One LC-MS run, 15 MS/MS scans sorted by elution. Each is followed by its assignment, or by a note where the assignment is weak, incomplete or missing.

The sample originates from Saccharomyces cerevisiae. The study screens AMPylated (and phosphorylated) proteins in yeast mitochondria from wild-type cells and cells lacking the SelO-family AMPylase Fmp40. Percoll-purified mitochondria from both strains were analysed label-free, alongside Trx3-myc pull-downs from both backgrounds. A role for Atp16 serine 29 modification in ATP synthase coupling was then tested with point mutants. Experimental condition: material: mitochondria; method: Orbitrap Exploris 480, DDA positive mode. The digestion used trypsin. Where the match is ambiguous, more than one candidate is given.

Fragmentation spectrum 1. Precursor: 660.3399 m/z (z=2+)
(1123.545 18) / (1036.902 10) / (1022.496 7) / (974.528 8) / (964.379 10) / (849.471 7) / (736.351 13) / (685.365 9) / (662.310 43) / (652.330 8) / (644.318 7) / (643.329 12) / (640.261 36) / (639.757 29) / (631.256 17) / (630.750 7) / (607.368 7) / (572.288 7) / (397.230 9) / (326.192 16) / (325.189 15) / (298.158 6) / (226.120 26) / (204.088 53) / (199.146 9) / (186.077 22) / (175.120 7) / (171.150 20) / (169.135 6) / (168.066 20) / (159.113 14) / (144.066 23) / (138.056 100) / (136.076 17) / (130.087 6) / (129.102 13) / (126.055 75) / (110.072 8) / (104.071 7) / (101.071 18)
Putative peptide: VVTSEQVDDLSK, 60% or none of these, 40%
Labelled peaks: 101.071: Q immonium; 129.102: y1-H2O; 130.087: y1-NH3; 171.150: a2; 199.146: b2; 644.318: b6

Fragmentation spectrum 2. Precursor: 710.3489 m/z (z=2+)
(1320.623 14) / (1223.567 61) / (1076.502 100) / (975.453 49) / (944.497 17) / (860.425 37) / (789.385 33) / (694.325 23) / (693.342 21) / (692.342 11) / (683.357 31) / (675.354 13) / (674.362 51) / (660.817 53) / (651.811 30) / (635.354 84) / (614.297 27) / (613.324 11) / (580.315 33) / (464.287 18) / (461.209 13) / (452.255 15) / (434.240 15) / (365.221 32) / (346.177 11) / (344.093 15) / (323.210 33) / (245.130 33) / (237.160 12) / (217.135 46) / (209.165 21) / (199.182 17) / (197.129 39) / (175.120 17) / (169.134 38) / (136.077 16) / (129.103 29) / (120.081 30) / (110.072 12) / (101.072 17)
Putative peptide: VPFTDADGNTINR, 99%
Matched intensity: 55%
Labelled peaks: 120.081: F immonium; 169.134: a2; 175.120: y1; 197.129: b2; 217.135: int PF-CO; 245.130: int PF; 346.177: int PFT; 651.811: y12-H2O++; 660.817: y12++; 674.362: y6; 789.385: y7; 860.425: y8; 975.453: y9; 1076.502: y10; 1223.567: y11; 1320.623: y12

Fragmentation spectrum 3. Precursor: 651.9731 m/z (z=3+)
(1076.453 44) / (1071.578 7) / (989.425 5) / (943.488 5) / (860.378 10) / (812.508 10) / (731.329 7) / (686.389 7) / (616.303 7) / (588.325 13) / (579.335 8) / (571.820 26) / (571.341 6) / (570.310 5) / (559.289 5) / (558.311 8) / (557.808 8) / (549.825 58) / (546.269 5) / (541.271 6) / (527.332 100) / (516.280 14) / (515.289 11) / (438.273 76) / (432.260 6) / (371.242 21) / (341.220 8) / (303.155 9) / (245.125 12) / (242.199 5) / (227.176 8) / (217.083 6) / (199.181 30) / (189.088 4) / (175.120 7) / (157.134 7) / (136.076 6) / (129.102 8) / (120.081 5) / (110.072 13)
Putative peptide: LEHSAEQFLESHAGNER, 60% or none of these, 40%
Labelled peaks: 110.072: H immonium; 120.081: F immonium; 175.120: y1; 546.269: y5; 731.329: b13-H2O++

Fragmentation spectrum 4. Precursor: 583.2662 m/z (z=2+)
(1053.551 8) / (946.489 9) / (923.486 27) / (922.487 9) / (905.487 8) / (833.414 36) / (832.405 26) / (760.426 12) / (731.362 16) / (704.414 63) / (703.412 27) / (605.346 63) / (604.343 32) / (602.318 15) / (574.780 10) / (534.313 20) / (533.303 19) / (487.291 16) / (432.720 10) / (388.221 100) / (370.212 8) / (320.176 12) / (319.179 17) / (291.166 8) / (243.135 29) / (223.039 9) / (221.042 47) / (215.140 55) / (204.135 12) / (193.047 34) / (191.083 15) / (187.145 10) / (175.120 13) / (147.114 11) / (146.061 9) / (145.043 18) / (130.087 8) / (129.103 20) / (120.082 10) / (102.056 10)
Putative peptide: C(mmts)ALTEDVPSGK, 99%
Matched intensity: 38%
Labelled peaks: 102.056: E immonium; 129.103: y1-H2O; 130.087: y1-NH3; 147.114: y1; 193.047: a2; 204.135: y2; 221.042: b2; 291.166: y3; 370.212: y4-H2O; 388.221: y4; 487.291: y5; 602.318: y6; 731.362: y7; 832.405: y8

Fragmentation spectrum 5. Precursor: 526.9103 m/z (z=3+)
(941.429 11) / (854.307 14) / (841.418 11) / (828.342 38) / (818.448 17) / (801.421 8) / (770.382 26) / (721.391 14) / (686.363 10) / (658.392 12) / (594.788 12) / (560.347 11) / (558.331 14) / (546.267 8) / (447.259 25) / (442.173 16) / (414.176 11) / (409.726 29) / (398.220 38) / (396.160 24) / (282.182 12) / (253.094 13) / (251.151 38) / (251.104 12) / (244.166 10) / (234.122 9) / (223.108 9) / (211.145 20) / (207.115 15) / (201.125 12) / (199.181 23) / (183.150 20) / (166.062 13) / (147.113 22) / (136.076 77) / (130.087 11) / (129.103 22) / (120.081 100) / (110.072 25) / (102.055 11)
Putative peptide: EDFNHDNFINSVK, 90%
Matched intensity: 29%
Labelled peaks: 102.055: a1; 110.072: H immonium; 120.081: F immonium; 129.103: y1-H2O; 130.087: y1-NH3; 147.113: y1; 447.259: y4; 560.347: y5; 854.307: b7-H2O

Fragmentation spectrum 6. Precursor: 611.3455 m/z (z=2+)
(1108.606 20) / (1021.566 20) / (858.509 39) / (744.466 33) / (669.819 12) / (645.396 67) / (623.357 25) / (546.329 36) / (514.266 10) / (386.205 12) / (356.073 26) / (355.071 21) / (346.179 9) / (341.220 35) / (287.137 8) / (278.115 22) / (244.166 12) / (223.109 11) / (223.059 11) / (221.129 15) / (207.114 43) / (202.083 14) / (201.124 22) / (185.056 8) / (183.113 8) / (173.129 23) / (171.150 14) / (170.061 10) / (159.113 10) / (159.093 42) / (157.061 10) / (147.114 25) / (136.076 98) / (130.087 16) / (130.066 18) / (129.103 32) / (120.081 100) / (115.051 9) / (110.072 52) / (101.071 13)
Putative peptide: LSYNVVTNAIK, 99%
Matched intensity: 48%
Labelled peaks: 129.103: y1-H2O; 130.087: y1-NH3; 136.076: Y immonium; 147.114: y1; 173.129: a2; 183.113: b2-H2O; 201.124: b2; 278.115: int YN; 287.137: int TNA; 346.179: b3-H2O; 386.205: int VTNA; 546.329: y5; 645.396: y6; 744.466: y7; 858.509: y8; 1021.566: y9; 1108.606: y10

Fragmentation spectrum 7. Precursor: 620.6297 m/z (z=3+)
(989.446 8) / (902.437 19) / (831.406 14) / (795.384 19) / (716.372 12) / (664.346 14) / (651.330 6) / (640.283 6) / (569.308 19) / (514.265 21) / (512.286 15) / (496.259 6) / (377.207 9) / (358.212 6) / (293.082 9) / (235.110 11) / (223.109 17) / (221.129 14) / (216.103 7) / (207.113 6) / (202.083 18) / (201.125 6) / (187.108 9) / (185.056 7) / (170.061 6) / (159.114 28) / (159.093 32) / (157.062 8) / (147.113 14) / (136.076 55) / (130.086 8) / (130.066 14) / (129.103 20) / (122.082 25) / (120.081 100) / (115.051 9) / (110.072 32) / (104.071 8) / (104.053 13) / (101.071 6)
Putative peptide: LAHDLNMYADFGPGPNK, 99%
Matched intensity: 57%
Labelled peaks: 104.053: M immonium; 110.072: H immonium; 120.081: F immonium; 129.103: y1-H2O; 130.086: y1-NH3; 136.076: Y immonium; 147.113: y1; 207.113: int YA-CO; 235.110: int YA; 358.212: y3; 512.286: y5; 569.308: y6; 664.346: b6; 716.372: y7; 795.384: b7; 831.406: y8; 902.437: y9

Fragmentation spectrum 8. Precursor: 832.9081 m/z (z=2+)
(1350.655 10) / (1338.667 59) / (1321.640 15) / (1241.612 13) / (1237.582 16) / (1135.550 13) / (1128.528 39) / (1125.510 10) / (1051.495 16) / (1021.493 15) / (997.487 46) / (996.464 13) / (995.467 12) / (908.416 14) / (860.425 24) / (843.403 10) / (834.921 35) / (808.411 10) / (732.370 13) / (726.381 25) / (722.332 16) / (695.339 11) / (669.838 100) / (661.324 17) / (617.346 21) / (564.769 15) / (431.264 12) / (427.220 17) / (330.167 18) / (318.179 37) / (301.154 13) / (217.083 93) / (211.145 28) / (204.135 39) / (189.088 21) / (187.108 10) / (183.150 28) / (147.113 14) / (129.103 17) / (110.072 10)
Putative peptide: SVIELEHYGMPFSR, 60% or none of these, 40%
Labelled peaks: 110.072: H immonium; 187.108: b2; 808.411: b7

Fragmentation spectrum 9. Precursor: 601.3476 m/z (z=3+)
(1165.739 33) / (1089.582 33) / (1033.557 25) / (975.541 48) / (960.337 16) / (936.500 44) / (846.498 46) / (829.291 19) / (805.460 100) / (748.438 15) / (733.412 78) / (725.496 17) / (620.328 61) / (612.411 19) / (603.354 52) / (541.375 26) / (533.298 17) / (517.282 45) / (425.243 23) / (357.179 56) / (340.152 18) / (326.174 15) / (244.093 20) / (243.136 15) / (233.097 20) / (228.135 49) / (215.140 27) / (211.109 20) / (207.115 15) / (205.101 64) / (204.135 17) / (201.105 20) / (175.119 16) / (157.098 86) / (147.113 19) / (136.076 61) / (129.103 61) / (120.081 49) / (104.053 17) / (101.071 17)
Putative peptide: TRYDWELLLKPVLR, 60% or IPAGVKVFFGRPTLGDK, 5% or none of these, 35%
Labelled peaks for the leading candidate: 136.076: Y immonium; 175.119: y1; 612.411: y5; 725.496: y6; 805.460: b13-H2O++

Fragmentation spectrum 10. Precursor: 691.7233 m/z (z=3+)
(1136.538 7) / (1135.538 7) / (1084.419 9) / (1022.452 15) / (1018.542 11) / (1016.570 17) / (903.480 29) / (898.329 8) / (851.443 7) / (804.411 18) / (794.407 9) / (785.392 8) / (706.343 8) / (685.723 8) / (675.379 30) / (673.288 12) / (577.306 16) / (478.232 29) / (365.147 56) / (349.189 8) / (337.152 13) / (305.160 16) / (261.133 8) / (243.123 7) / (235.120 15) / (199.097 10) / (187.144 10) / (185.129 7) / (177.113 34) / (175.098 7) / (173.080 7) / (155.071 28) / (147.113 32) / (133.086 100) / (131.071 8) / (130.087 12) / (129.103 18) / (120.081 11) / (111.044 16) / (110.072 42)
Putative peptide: HPLTGGGM(ox)TVGLHDVVLLIK, 60% or none of these, 40%
Labelled peaks: 110.072: H immonium; 129.103: y1-H2O; 130.087: y1-NH3; 147.113: y1; 187.144: y3++; 235.120: b2; 685.723: precursor-H2O+++; 785.392: b16-H2O++; 794.407: b16++

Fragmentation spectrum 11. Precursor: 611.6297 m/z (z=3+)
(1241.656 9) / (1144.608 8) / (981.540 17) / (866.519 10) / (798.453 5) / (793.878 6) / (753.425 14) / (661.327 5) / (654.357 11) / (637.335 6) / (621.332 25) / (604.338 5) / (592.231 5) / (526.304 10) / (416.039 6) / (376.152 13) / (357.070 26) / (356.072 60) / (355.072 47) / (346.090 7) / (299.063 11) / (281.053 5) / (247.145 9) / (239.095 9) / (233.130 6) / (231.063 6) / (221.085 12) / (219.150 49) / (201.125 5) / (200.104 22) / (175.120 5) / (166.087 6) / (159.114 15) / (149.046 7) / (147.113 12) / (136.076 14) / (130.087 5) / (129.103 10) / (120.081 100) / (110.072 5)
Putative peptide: FVDDDPYDLVQHLEK, 99%
Matched intensity: 58%
Labelled peaks: 110.072: H immonium; 120.081: F immonium; 129.103: y1-H2O; 130.087: y1-NH3; 136.076: Y immonium; 147.113: y1; 219.150: a2; 231.063: int DD; 247.145: b2; 346.090: int DDD; 376.152: int DPY; 526.304: y4; 592.231: b5; 621.332: y10++; 637.335: y5-NH3; 654.357: y5; 753.425: y6; 793.878: y13++; 866.519: y7; 981.540: y8; 1144.608: y9; 1241.656: y10

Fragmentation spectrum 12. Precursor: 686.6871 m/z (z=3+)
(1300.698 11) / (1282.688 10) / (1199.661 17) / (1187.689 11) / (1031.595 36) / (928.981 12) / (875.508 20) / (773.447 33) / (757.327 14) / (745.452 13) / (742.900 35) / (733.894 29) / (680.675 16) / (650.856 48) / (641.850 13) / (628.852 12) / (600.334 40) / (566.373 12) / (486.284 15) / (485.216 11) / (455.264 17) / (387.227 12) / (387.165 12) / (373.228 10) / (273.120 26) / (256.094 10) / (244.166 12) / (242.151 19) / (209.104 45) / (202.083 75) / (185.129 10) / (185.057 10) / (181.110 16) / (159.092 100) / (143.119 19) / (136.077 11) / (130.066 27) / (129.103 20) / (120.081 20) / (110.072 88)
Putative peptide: GLWYSHMGWMLLKPNPK, 60% or none of these, 40%
Labelled peaks: 110.072: H immonium; 129.103: y1-H2O; 136.077: Y immonium; 143.119: a2; 159.092: W immonium; 244.166: y2; 455.264: y4; 680.675: precursor-H2O+++

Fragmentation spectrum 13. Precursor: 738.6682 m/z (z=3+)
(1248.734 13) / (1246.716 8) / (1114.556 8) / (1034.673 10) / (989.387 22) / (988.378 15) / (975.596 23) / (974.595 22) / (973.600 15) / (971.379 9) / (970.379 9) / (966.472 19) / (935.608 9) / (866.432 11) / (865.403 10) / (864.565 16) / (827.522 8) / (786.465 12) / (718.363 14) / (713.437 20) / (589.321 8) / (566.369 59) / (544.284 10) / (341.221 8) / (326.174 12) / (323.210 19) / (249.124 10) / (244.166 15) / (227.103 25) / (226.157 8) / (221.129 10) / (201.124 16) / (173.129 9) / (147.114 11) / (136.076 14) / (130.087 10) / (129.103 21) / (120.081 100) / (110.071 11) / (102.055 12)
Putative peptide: EWYHENELFTFEEALEK, 90%
Matched intensity: 38%
Labelled peaks: 102.055: a1; 110.071: H immonium; 120.081: F immonium; 129.103: y1-H2O; 130.087: y1-NH3; 136.076: Y immonium; 147.114: y1; 589.321: y5; 718.363: y6; 966.472: y8; 970.379: b7-H2O; 971.379: b7-H2O isotope; 988.378: b7

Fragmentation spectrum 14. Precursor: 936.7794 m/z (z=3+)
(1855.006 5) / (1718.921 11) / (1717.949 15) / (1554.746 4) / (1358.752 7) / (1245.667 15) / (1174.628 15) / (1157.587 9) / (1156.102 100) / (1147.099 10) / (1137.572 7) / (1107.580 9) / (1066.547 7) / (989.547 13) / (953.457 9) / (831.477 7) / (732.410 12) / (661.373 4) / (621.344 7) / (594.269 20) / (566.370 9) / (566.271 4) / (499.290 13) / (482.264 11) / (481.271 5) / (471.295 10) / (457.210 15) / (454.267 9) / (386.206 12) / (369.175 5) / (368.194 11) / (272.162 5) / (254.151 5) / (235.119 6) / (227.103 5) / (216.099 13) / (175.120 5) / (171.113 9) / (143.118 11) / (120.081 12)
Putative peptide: DDPAFEVPHVFPEYTTDNIITMTR, 60% or none of these, 40%
Labelled peaks: 120.081: F immonium; 175.120: y1; 621.344: y5; 1554.746: y13

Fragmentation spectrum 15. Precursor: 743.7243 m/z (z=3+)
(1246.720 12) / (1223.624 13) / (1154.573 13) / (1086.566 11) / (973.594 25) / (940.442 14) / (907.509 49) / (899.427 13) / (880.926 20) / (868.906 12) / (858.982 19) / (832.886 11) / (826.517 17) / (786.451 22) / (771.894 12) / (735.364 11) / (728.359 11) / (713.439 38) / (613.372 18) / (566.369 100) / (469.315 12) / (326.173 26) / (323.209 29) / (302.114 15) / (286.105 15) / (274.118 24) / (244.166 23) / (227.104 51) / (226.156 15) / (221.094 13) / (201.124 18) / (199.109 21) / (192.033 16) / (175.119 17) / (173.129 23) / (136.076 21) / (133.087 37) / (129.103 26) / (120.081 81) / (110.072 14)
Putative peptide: DWNPPLGLLHMENVPVELR, 90%
Matched intensity: 19%
Labelled peaks: 110.072: H immonium; 175.119: y1; 274.118: a2; 302.114: b2; 613.372: y5; 858.982: y15++; 907.509: y16++; 1086.566: y9; 1223.624: y10